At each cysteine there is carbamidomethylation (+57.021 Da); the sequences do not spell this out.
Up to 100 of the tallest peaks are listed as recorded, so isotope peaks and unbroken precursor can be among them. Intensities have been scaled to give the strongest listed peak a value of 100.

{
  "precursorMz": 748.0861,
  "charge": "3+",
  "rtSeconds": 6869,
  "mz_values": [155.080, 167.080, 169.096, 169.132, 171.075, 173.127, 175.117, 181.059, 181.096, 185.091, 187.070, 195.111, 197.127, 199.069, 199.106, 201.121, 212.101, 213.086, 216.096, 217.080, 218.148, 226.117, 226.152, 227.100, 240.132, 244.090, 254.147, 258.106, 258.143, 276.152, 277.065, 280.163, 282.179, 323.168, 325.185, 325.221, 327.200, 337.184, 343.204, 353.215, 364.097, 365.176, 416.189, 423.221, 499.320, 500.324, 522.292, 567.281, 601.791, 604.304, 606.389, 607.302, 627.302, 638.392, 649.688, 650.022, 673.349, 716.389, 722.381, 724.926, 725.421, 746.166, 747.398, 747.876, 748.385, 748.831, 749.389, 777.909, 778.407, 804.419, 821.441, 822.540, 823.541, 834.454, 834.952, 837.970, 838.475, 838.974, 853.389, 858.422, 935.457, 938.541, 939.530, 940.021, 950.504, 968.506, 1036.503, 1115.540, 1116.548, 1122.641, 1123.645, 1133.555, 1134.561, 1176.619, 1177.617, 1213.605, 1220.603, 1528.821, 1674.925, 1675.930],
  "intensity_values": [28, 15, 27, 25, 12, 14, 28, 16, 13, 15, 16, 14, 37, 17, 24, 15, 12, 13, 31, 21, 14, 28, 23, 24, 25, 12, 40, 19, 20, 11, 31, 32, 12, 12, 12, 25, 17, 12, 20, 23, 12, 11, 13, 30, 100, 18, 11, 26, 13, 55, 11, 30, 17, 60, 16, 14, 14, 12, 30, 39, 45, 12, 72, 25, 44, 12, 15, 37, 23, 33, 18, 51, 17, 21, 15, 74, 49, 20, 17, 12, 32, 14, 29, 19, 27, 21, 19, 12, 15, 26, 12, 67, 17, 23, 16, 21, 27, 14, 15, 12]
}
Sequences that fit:
* SQGPVVPEPTKGQDPIIPALAK: 90%
Modifications: none
Precursor mass error: -0.2 ppm
Matched intensity: 23%
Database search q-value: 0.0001
Observed mass: 2241.236 Da
Residues whose order the peaks leave open: S1-Q2, G3-V6, P7-E8, P9-K11, G12-D14, P15-I17, P18-L20, A21-K22
Labelled peaks: b2-NH3+ at 199.069; y2-NH3+ at 201.121; b2+ at 216.096; y2+ at 218.148; y5+ at 499.320; y5+ 13C at 500.324; y14++ at 724.926; y14++ 13C at 725.421; y8+ at 822.540; y8+ 13C at 823.541; y16++ at 837.970; y16++ 13C at 838.475; y16++ 13C2 at 838.974; y11+ at 1122.641; y11+ 13C at 1123.645; y16+ at 1674.925; y16+ 13C at 1675.930

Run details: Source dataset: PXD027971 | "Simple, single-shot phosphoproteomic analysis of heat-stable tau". Organisms in this study: Macaca mulatta and Rattus norvegicus. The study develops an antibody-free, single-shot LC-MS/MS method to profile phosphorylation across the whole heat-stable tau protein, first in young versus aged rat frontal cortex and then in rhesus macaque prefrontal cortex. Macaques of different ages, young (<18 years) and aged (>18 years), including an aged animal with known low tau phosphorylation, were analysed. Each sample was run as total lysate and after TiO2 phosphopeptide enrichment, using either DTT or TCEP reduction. The peptides come from proteins digested with trypsin. Mass spectrometer used: Q Exactive.